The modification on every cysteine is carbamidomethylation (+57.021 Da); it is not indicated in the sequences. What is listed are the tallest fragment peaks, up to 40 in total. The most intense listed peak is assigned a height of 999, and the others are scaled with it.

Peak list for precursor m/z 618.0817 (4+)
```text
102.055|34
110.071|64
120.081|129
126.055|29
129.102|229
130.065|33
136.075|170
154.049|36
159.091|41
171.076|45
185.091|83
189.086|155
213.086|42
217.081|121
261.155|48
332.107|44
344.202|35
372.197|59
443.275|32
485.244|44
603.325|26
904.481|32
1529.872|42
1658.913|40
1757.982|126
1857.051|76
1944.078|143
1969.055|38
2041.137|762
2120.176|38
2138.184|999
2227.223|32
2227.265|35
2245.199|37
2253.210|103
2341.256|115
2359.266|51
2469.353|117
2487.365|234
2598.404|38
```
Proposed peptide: SEDPPSVVEVRKLESTLIREW
Estimated probability: 99%
PTMs: none | Elemental formula: C109H177N29O36 | Precursor error: +2.7 ppm | Source protein: Dipeptidyl peptidase 2 (Dpp7, Q9ET22) | Residues: 462-482 | Protein's organism: Mus musculus | Precursor neutral mass: 2468.298 Da
What each peak is: 102.055 -> imm(E); 159.091 -> imm(W); 185.091 -> PS internal; 189.086 -> a2; 213.086 -> DP internal; 217.081 -> b2; 332.107 -> b3; 603.325 -> y4; 904.481 -> y7; 1529.872 -> y12; 1658.913 -> y13; 1757.982 -> y14; 1857.051 -> y15; 1944.078 -> y16; 2041.137 -> y17; 2120.176 -> y18-H2O; 2138.184 -> y18; 2253.210 -> y19

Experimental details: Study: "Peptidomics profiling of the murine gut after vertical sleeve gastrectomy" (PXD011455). organism=Mus musculus. Experimental condition: extract: 80% acetonitrile supernatant, HLB solid phase extraction, reduced and alkylated peptides. Sample preparation did not include digestion with a protease. For these measurements the instrument was Q Exactive.